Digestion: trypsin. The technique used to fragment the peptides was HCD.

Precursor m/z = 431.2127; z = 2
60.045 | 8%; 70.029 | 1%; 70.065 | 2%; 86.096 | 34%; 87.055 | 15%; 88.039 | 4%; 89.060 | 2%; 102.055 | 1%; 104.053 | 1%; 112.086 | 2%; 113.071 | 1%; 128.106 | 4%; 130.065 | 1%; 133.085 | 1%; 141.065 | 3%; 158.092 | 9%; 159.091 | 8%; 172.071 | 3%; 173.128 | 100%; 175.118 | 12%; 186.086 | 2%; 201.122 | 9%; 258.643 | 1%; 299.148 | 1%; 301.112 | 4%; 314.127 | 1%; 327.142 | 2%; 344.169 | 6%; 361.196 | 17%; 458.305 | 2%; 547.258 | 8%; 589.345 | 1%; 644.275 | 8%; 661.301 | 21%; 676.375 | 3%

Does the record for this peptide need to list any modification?
No, nothing to report.

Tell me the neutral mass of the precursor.
A neutral mass of 860.411 Da follows from (m/z − 1.00728) × 2.

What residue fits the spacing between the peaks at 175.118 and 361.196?
It works out to 186.078, which fits tryptophan (W) (residue mass 186.079).

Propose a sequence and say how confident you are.
SLNGEWR 98%

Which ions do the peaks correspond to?
  60.045 a1
  86.096 immonium L/I
  87.055 immonium N
  102.055 immonium E
  112.086 immonium R-NH3
  158.092 y1-NH3
  159.091 immonium W
  172.071 int. NG
  173.128 a2
  175.118 y1
  201.122 b2
  301.112 int. NGE
  344.169 y2-NH3
  361.196 y2
  547.258 y4
  644.275 y5-NH3
  661.301 y5

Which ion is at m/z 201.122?
What appears at m/z 201.122 is b2, namely the first 2 residues (SL), charge 1+.

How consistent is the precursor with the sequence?
Calc. m/z 431.2143, error -3.7 ppm.

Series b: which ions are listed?
b2.

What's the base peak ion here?
Ion a2 is the peak at m/z 173.128: the first 2 residues (SL), charge 1+, minus CO.